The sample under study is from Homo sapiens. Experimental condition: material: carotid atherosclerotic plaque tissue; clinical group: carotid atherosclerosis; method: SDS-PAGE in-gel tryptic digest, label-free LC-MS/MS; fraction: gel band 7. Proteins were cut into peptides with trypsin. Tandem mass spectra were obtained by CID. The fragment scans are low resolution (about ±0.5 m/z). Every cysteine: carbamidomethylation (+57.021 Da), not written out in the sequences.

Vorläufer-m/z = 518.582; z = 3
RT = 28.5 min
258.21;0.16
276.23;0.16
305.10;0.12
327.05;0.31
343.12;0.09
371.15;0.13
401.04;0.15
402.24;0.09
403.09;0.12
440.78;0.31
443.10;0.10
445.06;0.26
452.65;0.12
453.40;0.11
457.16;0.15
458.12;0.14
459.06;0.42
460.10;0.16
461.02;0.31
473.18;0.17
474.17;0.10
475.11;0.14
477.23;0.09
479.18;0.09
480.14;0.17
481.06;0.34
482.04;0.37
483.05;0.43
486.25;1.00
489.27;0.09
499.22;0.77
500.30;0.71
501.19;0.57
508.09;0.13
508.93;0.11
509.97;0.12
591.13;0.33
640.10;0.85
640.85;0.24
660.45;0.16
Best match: AWNSVRMASSGMTR (0.40); else other (0.60)
Observed mass: 1552.724 Da
What each peak is: {"640.10": "b12(2+)", "499.22": "y9(2+)", "459.06": "b8(2+) or b4", "258.21": "b2", "276.23": "y2"}